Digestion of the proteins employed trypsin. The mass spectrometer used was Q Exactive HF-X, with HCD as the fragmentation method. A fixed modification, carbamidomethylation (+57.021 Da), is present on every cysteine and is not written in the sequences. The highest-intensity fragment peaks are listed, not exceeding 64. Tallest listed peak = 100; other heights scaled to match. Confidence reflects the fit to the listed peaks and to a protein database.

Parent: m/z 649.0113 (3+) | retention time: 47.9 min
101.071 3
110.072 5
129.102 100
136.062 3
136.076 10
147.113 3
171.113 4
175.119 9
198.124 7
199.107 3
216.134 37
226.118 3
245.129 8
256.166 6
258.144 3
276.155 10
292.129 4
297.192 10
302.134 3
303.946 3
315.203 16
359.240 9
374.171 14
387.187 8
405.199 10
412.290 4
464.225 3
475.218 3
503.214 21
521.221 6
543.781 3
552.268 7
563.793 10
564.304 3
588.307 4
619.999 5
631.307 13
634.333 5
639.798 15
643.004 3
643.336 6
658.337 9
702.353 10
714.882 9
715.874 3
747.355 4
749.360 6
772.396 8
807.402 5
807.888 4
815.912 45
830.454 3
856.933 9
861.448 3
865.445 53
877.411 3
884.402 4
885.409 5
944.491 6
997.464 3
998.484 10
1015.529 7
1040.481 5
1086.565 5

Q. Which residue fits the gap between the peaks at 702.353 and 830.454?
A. The step is 128.101; lysine (K) has residue mass 128.095 and matches it.

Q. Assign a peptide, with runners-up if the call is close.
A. SKVSDLTQAANKNNDALR (prob. 0.99)

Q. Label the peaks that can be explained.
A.
- 175.119: y1
- 359.240: y3
- 588.307: y5
- 702.353: y6
- 830.454: y7
- 944.491: y8
- 1015.529: y9
- 1086.565: y10
- 543.781: y10^2+
- 658.337: y12^2+
- 714.882: y13^2+
- 772.396: y14^2+
- 815.912: y15^2+
- 865.445: y16^2+
- 619.999: y17^3+
- 216.134: b2
- 315.203: b3
- 807.402: y15-17^2+
- 856.933: y16-17^2+
- 198.124: b2-18
- 199.107: b2-17
- 297.192: b3-18
- 643.004: p-18^3+
- 643.336: p-17^3+
- 302.134: int VSD
- 101.071: imm(Q)